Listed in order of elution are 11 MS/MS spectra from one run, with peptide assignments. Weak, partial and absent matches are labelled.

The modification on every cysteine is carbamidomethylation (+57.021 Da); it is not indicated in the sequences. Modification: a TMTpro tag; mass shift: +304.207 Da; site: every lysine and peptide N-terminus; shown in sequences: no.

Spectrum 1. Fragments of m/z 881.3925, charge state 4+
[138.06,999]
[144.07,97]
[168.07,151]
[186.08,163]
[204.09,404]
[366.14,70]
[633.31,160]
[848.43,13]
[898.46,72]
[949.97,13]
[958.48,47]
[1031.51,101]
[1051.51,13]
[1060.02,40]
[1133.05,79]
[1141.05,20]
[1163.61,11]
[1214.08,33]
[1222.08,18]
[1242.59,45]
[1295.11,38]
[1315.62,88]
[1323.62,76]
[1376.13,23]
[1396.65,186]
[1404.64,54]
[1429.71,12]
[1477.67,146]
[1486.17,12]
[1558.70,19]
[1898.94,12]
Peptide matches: unassigned

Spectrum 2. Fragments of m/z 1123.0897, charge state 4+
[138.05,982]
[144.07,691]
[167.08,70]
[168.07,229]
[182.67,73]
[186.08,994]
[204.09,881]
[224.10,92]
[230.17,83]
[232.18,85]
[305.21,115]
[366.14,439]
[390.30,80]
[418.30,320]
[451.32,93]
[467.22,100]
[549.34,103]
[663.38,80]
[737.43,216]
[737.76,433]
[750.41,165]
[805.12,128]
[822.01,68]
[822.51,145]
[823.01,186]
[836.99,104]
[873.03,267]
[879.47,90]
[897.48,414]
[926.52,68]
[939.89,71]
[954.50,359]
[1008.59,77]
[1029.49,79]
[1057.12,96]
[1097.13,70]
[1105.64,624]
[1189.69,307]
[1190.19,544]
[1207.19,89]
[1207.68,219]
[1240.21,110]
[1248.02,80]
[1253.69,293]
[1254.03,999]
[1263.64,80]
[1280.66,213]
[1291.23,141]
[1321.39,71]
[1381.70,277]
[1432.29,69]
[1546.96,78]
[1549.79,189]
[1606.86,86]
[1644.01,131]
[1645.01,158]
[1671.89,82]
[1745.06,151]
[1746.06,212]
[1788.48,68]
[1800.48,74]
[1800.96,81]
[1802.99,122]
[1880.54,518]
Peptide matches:
- IMNSFGPSAATPAPPGVDTPPPSRPEKK with O-linked sugar of composition HexNAc2Hex2 (+730.264 Da); the site is not settled | probable
Assignments: 1254.03 [Y0+++ isotope], 186.08 [HexNAc-H2O oxonium], 138.05 [HexNAc fragment oxonium], 204.09 [HexNAc oxonium], 144.07 [HexNAc fragment oxonium], 1105.64 [y15++], 1190.19 [y17++ isotope], 366.14 [HexHexNAc oxonium], 737.76 [y15+++ isotope], 897.48 [b5], 954.50 [b6], 418.30 [b1], 1189.69 [y17++], 1253.69 [Y0+++], 1381.70 [b11], 873.03 [y10++], 168.07 [HexNAc-2H2O oxonium], 737.43 [y15+++], 1280.66 [b10], 1746.06 [y10 isotope], 1549.79 [b13], 823.01 [y9++ isotope], 750.41 [b4], 1645.01 [y9 isotope], 1745.06 [y10], 822.51 [y9++], 1644.01 [y9], 305.21 [whole tag], 1240.21 [y18++], 549.34 [b2], 1057.12 [y14++], 451.32 [y1], 879.47 [b5-H2O], 1263.64 [b10-NH3], 663.38 [b3], 390.30 [a1], 1546.96 [y8], 1008.59 [y13++], 1321.39 [Y1+++], 1097.13 [y15-NH3++]

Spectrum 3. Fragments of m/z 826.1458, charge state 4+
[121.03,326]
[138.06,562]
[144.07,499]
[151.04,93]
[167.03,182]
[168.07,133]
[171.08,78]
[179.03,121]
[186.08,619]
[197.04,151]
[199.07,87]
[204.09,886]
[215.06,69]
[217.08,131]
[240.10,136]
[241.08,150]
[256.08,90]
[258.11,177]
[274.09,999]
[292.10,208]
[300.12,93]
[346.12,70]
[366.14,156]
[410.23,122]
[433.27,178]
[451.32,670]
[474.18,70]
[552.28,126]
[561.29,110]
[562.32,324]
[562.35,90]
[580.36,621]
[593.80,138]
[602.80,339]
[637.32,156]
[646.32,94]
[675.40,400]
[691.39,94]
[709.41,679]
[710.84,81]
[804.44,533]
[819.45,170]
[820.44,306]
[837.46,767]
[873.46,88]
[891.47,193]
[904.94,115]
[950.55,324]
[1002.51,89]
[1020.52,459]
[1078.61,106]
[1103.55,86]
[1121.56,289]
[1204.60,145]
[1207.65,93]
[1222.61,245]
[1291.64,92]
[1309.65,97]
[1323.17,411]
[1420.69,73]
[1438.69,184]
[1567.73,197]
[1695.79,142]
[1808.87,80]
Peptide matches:
- QEIESETTSEEQIQEEK and O-linked sugar of composition HexNAc1Hex1NeuAc1 (+656.228 Da), position not fixed by the fragments | probable
Assignments: 274.09 [NeuAc-H2O oxonium], 204.09 [HexNAc oxonium], 837.46 [y4], 709.41 [y3], 451.32 [y1], 580.36 [y2], 186.08 [HexNAc-H2O oxonium], 138.06 [HexNAc fragment oxonium], 804.44 [b4], 144.07 [HexNAc fragment oxonium], 1020.52 [b6], 1323.17 [Y0++], 675.40 [b3], 562.32 [b2], 950.55 [y5], 820.44 [y4-NH3], 1121.56 [b7], 1222.61 [b8], 292.10 [NeuAc oxonium], 1567.73 [b11], 891.47 [b5], 1438.69 [b10], 433.27 [b1], 258.11 [int(EQ)], 819.45 [y4-H2O], 366.14 [HexHexNAc oxonium], 1204.60 [b8-H2O], 1695.79 [b12], 240.10 [int(EQ-H2O)], 168.07 [HexNAc-2H2O oxonium], 217.08 [int(ES)], 410.23 [y4-H2O++], 1078.61 [y6], 1309.65 [b9], 691.39 [y3-H2O], 1207.65 [y7], 1291.64 [b9-H2O], 562.35 [y2-H2O], 1002.51 [b6-H2O], 873.46 [b5-H2O], 199.07 [int(ES-H2O)], 1103.55 [b7-H2O], 1808.87 [b13], 1420.69 [b10-H2O], 474.18 [int(SEEQ)], 346.12 [int(ESE)]

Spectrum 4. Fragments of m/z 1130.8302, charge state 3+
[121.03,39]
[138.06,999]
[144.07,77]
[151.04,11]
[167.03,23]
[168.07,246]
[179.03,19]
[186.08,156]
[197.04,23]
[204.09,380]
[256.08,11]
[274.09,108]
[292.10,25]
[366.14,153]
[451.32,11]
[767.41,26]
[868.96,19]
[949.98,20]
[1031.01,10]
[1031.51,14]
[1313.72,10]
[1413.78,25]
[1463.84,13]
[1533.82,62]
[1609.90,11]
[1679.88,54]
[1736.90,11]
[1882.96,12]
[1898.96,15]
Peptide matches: no peptide assigned

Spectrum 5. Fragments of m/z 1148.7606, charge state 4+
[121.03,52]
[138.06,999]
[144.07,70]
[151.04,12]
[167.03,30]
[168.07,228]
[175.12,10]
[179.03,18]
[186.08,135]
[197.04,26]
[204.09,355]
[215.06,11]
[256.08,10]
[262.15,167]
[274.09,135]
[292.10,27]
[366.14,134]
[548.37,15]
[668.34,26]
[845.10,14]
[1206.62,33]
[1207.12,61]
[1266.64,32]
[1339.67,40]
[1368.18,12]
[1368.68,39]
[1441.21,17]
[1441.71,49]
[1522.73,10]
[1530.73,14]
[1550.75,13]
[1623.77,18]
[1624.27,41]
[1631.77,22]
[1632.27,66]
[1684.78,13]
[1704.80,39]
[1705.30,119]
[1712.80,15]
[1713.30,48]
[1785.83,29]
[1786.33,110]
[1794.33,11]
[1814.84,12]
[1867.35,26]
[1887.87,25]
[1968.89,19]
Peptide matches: unknown

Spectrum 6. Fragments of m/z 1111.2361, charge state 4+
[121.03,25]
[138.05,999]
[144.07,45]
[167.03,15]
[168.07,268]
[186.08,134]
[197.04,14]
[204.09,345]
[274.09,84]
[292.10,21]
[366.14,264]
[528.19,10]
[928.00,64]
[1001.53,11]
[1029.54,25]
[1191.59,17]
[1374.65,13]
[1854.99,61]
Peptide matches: no confident match

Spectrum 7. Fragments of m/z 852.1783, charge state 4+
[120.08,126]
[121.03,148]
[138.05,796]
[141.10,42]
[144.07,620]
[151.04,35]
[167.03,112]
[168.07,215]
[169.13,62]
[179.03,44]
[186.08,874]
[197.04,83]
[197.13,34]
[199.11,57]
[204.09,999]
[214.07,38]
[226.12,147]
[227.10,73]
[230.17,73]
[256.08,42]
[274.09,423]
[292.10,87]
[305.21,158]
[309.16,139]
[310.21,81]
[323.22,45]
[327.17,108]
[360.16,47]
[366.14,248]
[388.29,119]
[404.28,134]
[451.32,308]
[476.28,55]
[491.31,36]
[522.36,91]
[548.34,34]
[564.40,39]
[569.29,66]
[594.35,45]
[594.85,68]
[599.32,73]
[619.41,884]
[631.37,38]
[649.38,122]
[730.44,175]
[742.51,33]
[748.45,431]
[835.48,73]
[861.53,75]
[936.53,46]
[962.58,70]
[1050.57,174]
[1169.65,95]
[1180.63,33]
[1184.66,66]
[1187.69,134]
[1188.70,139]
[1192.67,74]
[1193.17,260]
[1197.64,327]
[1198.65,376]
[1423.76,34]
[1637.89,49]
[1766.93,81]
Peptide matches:
- VSGTVSTNFPQTIEPAK, carrying O-linked sugar of composition HexNAc2Hex2NeuAc1 (+1021.360 Da) at an undetermined site | probable
Assignments: 204.09 [HexNAc oxonium], 619.41 [y3], 186.08 [HexNAc-H2O oxonium], 138.05 [HexNAc fragment oxonium], 144.07 [HexNAc fragment oxonium], 748.45 [b5], 274.09 [NeuAc-H2O oxonium], 1198.65 [b9 isotope], 1197.64 [b9], 451.32 [y1], 366.14 [HexHexNAc oxonium], 168.07 [HexNAc-2H2O oxonium], 730.44 [b5-H2O], 1050.57 [b8], 305.21 [whole tag], 226.12 [int(PQ)], 309.16 [int(PQT-H2O)], 1188.70 [y8 isotope], 1187.69 [y8], 404.28 [b1], 120.08 [Imm-F], 649.38 [b4], 327.17 [int(PQT)], 1169.65 [a9], 522.36 [y2], 292.10 [NeuAc oxonium], 310.21 [y3++], 861.53 [y5], 1192.67 [Y0++], 835.48 [b6], 227.10 [int(EP)], 962.58 [y6], 569.29 [int(PQTIE)], 199.11 [int(EP-CO)], 936.53 [b7], 594.35 [y8++], 631.37 [b4-H2O], 491.31 [b2], 548.34 [b3]

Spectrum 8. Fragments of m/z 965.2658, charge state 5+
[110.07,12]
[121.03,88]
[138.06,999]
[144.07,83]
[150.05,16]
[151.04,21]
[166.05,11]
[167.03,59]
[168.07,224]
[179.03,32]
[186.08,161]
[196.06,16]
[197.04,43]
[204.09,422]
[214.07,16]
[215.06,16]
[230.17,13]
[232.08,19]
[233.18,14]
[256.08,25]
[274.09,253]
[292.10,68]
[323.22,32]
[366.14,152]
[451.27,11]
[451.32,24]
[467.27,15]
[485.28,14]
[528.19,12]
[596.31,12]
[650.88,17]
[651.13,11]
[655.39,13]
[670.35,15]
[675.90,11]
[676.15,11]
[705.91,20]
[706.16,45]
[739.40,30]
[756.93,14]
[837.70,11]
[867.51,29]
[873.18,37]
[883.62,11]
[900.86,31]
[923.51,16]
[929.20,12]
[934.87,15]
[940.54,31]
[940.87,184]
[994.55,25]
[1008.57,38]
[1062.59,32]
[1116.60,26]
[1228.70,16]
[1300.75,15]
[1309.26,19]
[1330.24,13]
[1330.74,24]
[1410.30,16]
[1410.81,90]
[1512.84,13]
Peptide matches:
- TFADLAAHN(+2204.77)QTFLKK | probable
Modifications: an N-glycan of composition HexNAc4Hex5NeuAc2 on N9
Cleavages seen: 5 of 14
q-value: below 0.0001
Protein match: Collagen alpha-6(VI) chain (COL6A6, A6NMZ7)
Protein positions: 392-406
Assignments: 138.06 [HexNAc fragment oxonium], 204.09 [HexNAc oxonium], 274.09 [NeuAc-H2O oxonium], 168.07 [HexNAc-2H2O oxonium], 940.87 [Y1+++], 186.08 [HexNAc-H2O oxonium], 366.14 [HexHexNAc oxonium], 1410.81 [Y1++], 144.07 [HexNAc fragment oxonium], 292.10 [NeuAc oxonium], 706.16 [Y1++++ isotope], 1008.57 [Y2+++], 873.18 [Y0+++], 1062.59 [Y3+++], 739.40 [b4], 1116.60 [Y4+++], 994.55 [b7], 451.32 [y1], 705.91 [Y1++++], 1309.26 [Y0++], 923.51 [b6], 110.07 [Imm-H], 528.19 [Hex2HexNAc oxonium], 837.70 [Y4++++], 883.62 [y2]

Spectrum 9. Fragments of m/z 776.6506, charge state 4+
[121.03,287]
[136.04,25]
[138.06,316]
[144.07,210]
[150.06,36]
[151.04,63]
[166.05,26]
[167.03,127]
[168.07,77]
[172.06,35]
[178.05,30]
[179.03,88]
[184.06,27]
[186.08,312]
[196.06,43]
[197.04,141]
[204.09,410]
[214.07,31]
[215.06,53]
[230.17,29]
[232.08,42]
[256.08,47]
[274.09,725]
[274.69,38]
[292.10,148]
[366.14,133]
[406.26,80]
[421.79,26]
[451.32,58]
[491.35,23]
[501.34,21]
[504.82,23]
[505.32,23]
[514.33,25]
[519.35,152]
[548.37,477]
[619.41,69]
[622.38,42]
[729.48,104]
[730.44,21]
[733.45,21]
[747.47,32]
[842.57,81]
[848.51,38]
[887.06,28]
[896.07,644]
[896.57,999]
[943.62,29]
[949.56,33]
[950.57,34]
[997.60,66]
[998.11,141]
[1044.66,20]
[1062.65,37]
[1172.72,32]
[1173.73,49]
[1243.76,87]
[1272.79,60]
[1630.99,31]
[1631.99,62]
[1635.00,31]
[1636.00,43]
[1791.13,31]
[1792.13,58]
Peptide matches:
- TLPILTTQAPK with O-linked sugar of composition HexNAc2Hex2NeuAc2 (+1312.455 Da); the site is not settled | probable
Assignments: 896.57 [Y0++ isotope], 274.09 [NeuAc-H2O oxonium], 896.07 [Y0++], 548.37 [y2], 204.09 [HexNAc oxonium], 138.06 [HexNAc fragment oxonium], 186.08 [HexNAc-H2O oxonium], 144.07 [HexNAc fragment oxonium], 519.35 [b2], 292.10 [NeuAc oxonium], 998.11 [Y1++ isotope], 366.14 [HexHexNAc oxonium], 729.48 [b4], 1243.76 [b9], 842.57 [b5], 406.26 [b1], 168.07 [HexNAc-2H2O oxonium], 619.41 [y3], 997.60 [Y1++], 1272.79 [y9], 451.32 [y1], 1792.13 [Y0 isotope], 848.51 [y5], 274.69 [y2++], 1062.65 [y7], 950.57 [y6 isotope], 949.56 [y6], 747.47 [y4], 1172.72 [b8], 1791.13 [Y0], 943.62 [b6], 491.35 [a2], 730.44 [y4-NH3], 501.34 [b2-H2O], 1044.66 [b7]

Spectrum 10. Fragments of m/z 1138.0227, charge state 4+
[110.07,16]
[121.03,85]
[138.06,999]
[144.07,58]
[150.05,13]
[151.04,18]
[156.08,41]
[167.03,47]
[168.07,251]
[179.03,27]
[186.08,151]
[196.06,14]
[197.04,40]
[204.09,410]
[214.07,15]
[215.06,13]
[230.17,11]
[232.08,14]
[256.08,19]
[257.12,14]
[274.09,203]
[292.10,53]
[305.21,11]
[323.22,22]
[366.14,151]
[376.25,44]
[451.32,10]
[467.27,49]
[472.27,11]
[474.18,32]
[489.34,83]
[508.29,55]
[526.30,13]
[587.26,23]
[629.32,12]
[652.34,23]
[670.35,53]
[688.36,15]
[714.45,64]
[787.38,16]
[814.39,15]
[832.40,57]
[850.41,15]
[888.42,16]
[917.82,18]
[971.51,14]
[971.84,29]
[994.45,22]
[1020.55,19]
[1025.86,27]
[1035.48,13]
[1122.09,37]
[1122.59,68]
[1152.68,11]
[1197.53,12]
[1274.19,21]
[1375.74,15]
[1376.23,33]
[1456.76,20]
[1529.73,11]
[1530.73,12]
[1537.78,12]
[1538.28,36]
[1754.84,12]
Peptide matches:
- ALPQPQNVTSLLGCTH carrying about 2508 Da of N-glycan of unsettled composition, taking the precursor as the M+1 isotope peak | probable
Assignments: 138.06 [HexNAc fragment oxonium], 204.09 [HexNAc oxonium], 168.07 [HexNAc-2H2O oxonium], 186.08 [HexNAc-H2O oxonium], 366.14 [HexHexNAc oxonium], 489.34 [b2], 1122.59 [Y1++ isotope], 714.45 [b4], 144.07 [HexNAc fragment oxonium], 376.25 [b1], 156.08 [y1], 1122.09 [Y1++], 474.18 [y4], 587.26 [y5], 1020.55 [Y0++], 110.07 [Imm-H], 787.38 [y7], 888.42 [y8], 257.12 [y2], 305.21 [whole tag], 1152.68 [b8]

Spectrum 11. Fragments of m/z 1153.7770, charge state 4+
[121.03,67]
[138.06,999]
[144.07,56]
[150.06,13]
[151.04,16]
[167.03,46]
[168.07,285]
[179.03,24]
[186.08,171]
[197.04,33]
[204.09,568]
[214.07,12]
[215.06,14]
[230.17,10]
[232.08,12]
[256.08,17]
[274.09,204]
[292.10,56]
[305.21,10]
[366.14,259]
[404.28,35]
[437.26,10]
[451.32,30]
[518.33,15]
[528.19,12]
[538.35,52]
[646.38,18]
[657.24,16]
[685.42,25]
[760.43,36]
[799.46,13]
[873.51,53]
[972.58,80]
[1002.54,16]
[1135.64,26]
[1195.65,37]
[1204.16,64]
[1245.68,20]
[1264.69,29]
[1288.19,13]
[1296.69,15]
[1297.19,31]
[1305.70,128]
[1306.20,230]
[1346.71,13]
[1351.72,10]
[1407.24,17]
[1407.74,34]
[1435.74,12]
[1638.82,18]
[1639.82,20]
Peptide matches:
- VNQNLVYESGSLN(+2204.77)FSK | probable
Modifications: an N-glycan of composition HexNAc4Hex5NeuAc2 on N13
Cleavages seen: 13 of 15
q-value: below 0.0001
Protein match: Apolipoprotein B-100 (APOB, P04114)
Protein positions: 2970-2985
Assignments: 138.06 [HexNAc fragment oxonium], 204.09 [HexNAc oxonium], 168.07 [HexNAc-2H2O oxonium], 366.14 [HexHexNAc oxonium], 1306.20 [Y1++ isotope], 274.09 [NeuAc-H2O oxonium], 186.08 [HexNAc-H2O oxonium], 1305.70 [Y1++], 972.58 [b6], 1204.16 [Y0++], 292.10 [NeuAc oxonium], 144.07 [HexNAc fragment oxonium], 873.51 [b5], 538.35 [y2], 760.43 [b4], 404.28 [b1], 1407.74 [Y2++ isotope], 451.32 [y1], 1264.69 [b8], 1135.64 [b7], 685.42 [y3], 646.38 [b3], 1407.24 [Y2++], 657.24 [HexHexNAcNeuAc oxonium], 518.33 [b2], 799.46 [y4], 528.19 [Hex2HexNAc oxonium], 1435.74 [y10], 1351.72 [b9], 305.21 [whole tag]

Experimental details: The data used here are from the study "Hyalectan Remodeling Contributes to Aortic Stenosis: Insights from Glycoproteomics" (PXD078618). The analysed material came from Homo sapiens. The sample: material: aortic valve leaflet; extract: guanidine HCl extract, glycopeptide enriched (HILIC-Z); multiplexed groups: control valve, noncalcified and calcified regions of diseased valve, pooled reference. Peptides were produced with trypsin as the protease. For these measurements the instrument was Orbitrap Ascend and fragmentation was done by HCD.